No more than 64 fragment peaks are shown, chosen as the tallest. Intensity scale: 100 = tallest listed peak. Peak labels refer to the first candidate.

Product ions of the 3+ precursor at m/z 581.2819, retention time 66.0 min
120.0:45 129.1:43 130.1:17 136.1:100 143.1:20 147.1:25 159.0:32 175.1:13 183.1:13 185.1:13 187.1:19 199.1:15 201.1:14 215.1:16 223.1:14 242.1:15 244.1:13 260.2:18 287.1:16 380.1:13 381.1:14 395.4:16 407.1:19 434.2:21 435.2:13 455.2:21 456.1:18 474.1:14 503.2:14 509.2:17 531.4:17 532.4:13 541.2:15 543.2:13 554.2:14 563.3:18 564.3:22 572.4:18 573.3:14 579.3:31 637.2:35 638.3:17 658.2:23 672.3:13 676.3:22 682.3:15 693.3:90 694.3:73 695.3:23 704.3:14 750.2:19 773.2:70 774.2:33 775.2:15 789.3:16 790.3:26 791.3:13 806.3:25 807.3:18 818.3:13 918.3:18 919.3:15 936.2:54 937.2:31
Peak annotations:
  120.0 imm. F
  136.1 imm. Y
  147.1 y1
  159.0 a2
  187.1 b2
  242.1 y2-H2O
  260.2 y2
  407.1 y3
  543.2 b5
  579.3 y5
  658.2 b6
  676.3 y6-NH3
  693.3 y6
  773.2 b7
  774.2 b7 iso1
  789.3 b14-H2O^2 or y7-NH3
  806.3 y7
  936.2 b8
  937.2 b8 iso1
First choice: DALKDDDYLNGDFIK
Match confidence: 0.99
Molecular formula: C77H116N18O28 | Theoretical neutral mass: 1740.8206 Da | Matched intensity: 45% | Protein: Malate dehydrogenase (A0A913XKD0) | Location: 211-225 | Precursor neutral mass: 1740.824 Da

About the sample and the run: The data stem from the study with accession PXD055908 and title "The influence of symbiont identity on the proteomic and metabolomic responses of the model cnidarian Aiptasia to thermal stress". Derived from Exaiptasia diaphana. Conditions of this sample: material: host tissue fraction (symbionts removed). Enzyme: trypsin. Instrument and fragmentation method: Orbitrap Fusion Lumos, HCD. The fragment scans are low resolution (about ±0.5 m/z).